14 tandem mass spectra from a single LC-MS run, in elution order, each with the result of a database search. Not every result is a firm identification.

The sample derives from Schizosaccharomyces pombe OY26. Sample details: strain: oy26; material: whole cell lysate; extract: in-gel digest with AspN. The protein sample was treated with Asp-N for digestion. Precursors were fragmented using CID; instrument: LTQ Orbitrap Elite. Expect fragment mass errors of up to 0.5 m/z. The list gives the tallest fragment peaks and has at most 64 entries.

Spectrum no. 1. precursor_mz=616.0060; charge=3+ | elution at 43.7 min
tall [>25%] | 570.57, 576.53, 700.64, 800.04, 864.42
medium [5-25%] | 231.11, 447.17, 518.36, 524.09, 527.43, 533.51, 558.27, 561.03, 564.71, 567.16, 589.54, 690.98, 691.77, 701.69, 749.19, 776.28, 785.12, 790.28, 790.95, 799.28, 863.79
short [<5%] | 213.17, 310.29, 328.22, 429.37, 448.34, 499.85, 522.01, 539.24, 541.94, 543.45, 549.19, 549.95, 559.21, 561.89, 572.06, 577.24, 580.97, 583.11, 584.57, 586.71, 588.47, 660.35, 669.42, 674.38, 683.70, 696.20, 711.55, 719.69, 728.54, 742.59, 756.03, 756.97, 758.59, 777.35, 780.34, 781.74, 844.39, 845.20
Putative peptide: SALNKIVKRSSSQPTET (0.90)
Fragment ions:
ion	m/z
y2-H2O	231.11
y4	447.17
y4 isotope	448.34
b15+++	533.51
y10++	561.03
b16+++	576.53
b13++	700.64
y7 or b14++	749.19
b15++	799.28
b16++	864.42

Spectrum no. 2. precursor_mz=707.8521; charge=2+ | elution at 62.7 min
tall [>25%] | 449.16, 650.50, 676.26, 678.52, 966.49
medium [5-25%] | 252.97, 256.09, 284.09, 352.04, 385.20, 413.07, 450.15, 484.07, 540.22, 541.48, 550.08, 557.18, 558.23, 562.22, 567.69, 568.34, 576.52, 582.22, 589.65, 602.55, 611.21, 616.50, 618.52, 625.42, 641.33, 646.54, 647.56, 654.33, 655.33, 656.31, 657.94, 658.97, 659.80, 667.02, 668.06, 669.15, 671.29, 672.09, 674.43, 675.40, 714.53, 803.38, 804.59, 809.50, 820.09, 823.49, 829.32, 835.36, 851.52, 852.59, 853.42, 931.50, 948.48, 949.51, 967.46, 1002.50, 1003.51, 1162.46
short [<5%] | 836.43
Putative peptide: DHC(cam)AKKLLPWM(ox) (0.99)
Fragment ions:
ion	m/z
b2	252.97
y2	352.04
a3	385.20
b3	413.07
y3	449.16
y3 isotope	450.15
b4	484.07
y4	562.22
y9++	582.22
b10++	625.42
y10++	650.50
y6	803.38
b7-H2O	835.36
b7	853.42
y7	931.50
b8-H2O	948.48
b8	966.49
b8 isotope	967.46
y8	1002.50
y8 isotope	1003.51
y9	1162.46

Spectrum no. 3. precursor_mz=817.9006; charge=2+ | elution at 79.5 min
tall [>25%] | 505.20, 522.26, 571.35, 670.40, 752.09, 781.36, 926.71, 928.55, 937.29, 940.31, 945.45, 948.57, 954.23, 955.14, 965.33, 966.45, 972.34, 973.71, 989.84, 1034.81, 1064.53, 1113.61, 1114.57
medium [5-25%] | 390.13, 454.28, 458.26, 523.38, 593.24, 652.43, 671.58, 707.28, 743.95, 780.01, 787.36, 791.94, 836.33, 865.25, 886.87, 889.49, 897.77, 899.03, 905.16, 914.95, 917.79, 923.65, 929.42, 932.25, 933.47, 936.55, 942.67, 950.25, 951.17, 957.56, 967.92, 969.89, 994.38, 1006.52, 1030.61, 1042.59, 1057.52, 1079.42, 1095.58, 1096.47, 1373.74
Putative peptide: DTKILVEENAPYEN (0.99)
Fragment ions:
ion	m/z
b4	458.26
y4-NH3	505.20
y4	522.26
y4 isotope	523.38
b5	571.35
y5	593.24
b6-H2O	652.43
b6	670.40
b6 isotope	671.58
y6	707.28
b13++	752.09
y7	836.33
b8	928.55
b8 isotope	929.42
y8	965.33
y8 isotope	966.45
b9	1042.59
y9	1064.53
b10-H2O	1095.58
b10	1113.61
b10 isotope	1114.57
b12	1373.74

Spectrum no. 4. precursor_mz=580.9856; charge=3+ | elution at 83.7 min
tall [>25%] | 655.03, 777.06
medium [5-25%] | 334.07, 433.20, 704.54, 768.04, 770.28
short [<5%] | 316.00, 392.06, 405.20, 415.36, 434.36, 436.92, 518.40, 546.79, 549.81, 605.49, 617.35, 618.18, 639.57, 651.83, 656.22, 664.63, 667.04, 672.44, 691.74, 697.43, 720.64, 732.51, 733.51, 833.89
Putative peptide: DSMVPIGRGQRELIIG (0.99)
Fragment ions:
ion	m/z
b3-H2O	316.00
b3	334.07
b4	433.20
b4 isotope	434.36
y12++	655.03
y13++	704.54
b13++	720.64
b14-H2O++	768.04
y14++	770.28
b14++	777.06
b15++	833.89

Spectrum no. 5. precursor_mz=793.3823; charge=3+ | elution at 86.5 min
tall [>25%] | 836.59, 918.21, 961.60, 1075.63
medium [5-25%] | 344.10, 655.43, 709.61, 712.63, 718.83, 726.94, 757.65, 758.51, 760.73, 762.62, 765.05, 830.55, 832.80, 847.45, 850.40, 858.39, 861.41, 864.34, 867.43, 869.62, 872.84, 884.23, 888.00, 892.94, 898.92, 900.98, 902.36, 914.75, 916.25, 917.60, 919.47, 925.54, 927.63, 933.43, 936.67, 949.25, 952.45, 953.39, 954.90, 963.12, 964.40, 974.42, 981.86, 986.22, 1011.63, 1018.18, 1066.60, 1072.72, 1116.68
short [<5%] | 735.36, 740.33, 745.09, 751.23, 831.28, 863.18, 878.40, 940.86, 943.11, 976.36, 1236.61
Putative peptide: DIDISYTFNPREPNREPVSE (0.99)
Fragment ions:
ion	m/z
b3	344.10
y11++	655.43
y12++	712.63
y7	830.55
y14++	836.59
y15++	918.21
y16-H2O++	952.45
y16++	961.60
b16++	974.42
y17++	1018.18
b18++	1072.72
y18++	1075.63

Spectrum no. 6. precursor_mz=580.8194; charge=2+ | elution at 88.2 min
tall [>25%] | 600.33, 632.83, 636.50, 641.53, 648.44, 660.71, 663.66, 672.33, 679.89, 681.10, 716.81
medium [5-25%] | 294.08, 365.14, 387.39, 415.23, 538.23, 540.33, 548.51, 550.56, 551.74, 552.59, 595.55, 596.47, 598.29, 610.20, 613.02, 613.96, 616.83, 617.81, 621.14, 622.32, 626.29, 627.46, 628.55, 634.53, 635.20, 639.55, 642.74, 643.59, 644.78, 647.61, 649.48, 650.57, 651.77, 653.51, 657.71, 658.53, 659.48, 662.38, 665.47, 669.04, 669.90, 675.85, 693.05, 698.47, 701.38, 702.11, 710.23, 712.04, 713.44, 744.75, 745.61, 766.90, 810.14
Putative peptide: (ac)-SKAATVPVAFQ (0.40)
Fragment ions:
ion	m/z
y2	294.08
y3	365.14
b6	600.33
y6	660.71

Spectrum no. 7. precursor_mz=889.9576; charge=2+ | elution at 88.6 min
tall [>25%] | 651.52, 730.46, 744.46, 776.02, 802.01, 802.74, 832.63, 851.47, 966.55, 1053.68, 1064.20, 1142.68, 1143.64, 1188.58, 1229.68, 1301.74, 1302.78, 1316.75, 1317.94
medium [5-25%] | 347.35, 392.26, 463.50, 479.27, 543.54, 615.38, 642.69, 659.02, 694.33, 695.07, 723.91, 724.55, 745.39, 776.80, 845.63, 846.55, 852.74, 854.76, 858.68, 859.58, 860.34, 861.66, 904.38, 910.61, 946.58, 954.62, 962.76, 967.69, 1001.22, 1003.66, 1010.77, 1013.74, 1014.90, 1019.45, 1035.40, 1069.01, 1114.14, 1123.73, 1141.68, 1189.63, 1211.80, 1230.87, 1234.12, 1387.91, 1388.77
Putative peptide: DLYASSPVARKIWDSA (0.99)
Fragment ions:
ion	m/z
b3	392.26
y11++	615.38
b12++	651.52
y12++	659.02
b13++	744.46
y14++	776.02
b14++	802.01
y15++	832.63
b15++	845.63
b9	904.38
y8	946.58
y10	1142.68
y10 isotope	1143.64
b11	1188.58
b11 isotope	1189.63
y11	1229.68
y11 isotope	1230.87
b12	1301.74
b12 isotope	1302.78
y12	1316.75
y12 isotope	1317.94
y13	1387.91
y13 isotope	1388.77

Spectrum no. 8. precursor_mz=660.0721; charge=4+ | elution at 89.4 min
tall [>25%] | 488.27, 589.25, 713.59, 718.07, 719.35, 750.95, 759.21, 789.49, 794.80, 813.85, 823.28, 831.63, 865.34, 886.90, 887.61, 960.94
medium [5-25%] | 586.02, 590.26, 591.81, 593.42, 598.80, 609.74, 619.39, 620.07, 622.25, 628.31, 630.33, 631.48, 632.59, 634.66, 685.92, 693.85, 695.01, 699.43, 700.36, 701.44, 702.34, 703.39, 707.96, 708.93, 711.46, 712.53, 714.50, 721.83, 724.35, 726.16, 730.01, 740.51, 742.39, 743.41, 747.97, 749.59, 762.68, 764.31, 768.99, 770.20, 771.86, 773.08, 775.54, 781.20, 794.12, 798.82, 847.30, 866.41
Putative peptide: DFLEREKLALGEDAGQFETPEDK (0.90)
Fragment ions:
ion	m/z
y4	488.27
y5	589.25
y5 isotope	590.26
b12++	701.44
y6	718.07
b13++	759.21
b15++	823.28
y7	865.34
y7 isotope	866.41
b16++	886.90

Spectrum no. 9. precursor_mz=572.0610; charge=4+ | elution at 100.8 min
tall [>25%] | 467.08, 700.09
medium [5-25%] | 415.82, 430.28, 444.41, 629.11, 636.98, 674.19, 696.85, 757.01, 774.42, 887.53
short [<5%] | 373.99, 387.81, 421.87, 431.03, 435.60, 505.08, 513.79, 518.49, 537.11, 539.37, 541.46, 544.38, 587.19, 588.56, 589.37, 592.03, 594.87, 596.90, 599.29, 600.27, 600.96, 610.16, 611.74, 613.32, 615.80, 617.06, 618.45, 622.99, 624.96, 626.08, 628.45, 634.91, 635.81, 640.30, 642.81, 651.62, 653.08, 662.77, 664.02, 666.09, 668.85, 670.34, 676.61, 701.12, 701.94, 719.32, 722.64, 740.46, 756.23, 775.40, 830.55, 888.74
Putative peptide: DRFVAGQIPLGWDPKRYGIP (0.90)
Fragment ions:
ion	m/z
b8++	444.41
y12+++	467.08
y10++	594.87
y12++	700.09
b7	774.42
b7 isotope	775.40
b8	887.53

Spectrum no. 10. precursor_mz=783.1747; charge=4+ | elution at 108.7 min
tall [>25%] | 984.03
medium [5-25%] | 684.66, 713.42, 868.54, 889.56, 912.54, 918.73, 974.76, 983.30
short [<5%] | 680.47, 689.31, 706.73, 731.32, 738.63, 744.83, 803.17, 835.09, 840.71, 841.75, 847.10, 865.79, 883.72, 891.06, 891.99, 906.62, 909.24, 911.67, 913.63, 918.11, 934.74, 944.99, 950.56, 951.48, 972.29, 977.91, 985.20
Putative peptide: DTLETASLAHRLALKLNTGVLHFYSPVY (0.90)
Fragment ions:
ion	m/z
y7	912.54
y7 isotope	913.63
b27+++	984.03

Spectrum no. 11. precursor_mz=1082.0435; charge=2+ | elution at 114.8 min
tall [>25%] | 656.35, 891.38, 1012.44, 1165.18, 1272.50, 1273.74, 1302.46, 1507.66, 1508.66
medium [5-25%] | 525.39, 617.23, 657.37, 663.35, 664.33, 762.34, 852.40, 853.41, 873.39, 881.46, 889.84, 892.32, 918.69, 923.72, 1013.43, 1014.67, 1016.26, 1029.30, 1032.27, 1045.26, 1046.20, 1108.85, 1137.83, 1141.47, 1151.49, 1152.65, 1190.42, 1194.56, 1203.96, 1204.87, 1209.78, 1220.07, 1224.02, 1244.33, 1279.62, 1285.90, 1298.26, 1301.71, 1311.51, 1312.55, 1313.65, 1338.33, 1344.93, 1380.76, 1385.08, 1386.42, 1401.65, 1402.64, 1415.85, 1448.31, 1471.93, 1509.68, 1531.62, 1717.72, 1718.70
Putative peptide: DIKYLEEPYC(cam)PVPIQGEI (0.90)
Fragment ions:
ion	m/z
y6	656.35
y6 isotope	657.37
b6	762.34
y8	852.40
y8 isotope	853.41
b7-H2O	873.39
b7	891.38
b7 isotope	892.32
y9	1012.44
y9 isotope	1013.43
b9	1151.49
b9 isotope	1152.65
y11	1272.50
b10	1311.51
b10 isotope	1312.55
y12	1401.65
y12 isotope	1402.64
b12	1507.66
b12 isotope	1508.66
b14	1717.72
b14 isotope	1718.70

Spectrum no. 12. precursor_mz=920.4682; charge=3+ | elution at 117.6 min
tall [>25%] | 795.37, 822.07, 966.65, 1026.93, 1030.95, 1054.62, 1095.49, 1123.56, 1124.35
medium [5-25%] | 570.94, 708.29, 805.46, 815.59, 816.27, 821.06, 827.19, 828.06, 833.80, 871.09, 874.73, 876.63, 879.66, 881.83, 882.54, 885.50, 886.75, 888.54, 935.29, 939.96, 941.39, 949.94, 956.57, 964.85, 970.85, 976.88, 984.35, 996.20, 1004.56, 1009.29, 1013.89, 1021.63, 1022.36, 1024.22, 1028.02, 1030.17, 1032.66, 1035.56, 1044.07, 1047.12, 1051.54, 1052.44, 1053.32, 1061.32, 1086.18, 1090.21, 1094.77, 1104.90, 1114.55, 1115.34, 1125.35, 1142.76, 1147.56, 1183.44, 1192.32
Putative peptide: DFNHGEQLPLFILANWRGFSGGQR (0.90)
Fragment ions:
ion	m/z
y7	708.29
y21+++	795.37
b8	941.39
y17++	966.65
b17++	1026.93
y18++	1030.95
y19++	1095.49
y20++	1123.56
y10-NH3	1147.56
y21++	1192.32

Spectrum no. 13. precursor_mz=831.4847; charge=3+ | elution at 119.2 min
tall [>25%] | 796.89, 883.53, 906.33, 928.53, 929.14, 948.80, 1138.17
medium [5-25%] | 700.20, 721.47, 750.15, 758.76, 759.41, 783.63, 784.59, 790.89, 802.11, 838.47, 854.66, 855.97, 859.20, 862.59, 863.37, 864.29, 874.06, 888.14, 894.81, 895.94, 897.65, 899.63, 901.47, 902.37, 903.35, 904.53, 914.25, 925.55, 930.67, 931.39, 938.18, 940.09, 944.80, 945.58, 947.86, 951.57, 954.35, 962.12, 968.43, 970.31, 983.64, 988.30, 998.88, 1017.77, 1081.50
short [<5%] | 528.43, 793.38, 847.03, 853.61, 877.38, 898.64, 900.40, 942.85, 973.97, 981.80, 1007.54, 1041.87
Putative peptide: DGQNLATTQQLKVQIAPLLKIIS (0.90)
Fragment ions:
ion	m/z
b5	528.43
b7	700.20
y7	783.63
y7 isotope	784.59
b22+++	796.89
y8	854.66
a9	901.47
b9	929.14
y17++	947.86
b18-H2O++	951.57
b20++	1081.50

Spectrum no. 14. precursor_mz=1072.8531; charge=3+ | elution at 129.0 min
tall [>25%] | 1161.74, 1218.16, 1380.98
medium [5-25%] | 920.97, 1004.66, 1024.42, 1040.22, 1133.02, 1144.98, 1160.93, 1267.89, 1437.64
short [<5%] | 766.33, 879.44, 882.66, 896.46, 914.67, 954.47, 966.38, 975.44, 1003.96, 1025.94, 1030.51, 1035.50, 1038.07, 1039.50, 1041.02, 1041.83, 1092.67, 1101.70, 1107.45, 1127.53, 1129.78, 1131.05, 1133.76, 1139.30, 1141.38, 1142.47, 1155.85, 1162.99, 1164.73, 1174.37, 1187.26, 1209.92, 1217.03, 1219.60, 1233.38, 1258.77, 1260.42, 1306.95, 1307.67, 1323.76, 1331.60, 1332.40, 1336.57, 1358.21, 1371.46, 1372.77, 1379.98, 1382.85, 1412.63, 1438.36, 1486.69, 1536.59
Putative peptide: DDLNPEVLGWAGSVYERTLGEEKYTFVE (0.90)
Fragment ions:
ion	m/z
b8	896.46
y9	1101.70
y20++	1160.93